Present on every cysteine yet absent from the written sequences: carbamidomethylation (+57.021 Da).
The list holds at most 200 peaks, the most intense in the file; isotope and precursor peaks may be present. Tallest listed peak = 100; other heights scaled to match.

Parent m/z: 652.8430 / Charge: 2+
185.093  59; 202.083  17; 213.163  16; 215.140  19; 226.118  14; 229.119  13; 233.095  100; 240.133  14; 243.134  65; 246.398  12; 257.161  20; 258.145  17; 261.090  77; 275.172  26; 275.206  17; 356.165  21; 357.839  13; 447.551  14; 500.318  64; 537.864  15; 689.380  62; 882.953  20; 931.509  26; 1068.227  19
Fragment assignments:
m/z 275.172: y2
m/z 689.380: y6
m/z 931.509: y8
m/z 261.090: b2
m/z 257.161: y2-H2O
m/z 258.145: y2-NH3
m/z 356.165: b3-H2O
m/z 233.095: a2
m/z 215.140: int LE-CO
m/z 229.119: int VE
m/z 243.134: int LE
Rank 1: EMLEIVESVQK, probability 90%
Chemical formula: C56H97N13O20S
Monoisotopic mass: 1303.6694 Da
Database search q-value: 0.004
Residues the ladder does not order: E1-M2, E4-I5, V6-V9, Q10-K11

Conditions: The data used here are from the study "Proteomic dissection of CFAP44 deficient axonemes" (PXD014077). Sample from Leishmania mexicana MHOM/GT/2001/U1103. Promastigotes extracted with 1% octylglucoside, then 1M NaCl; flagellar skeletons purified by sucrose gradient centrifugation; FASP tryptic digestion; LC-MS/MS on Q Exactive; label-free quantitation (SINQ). Sample conditions: strain: MHOM/GT/2001/U1103 Cas9 T7; material: flagellar skeletons (axonemes) of promastigotes; genotype: parental (Cas9 T7); extract: detergent- and salt-insoluble flagellar skeleton fraction. Proteins were cut into peptides with trypsin. Data were collected with HCD fragmentation on Q Exactive.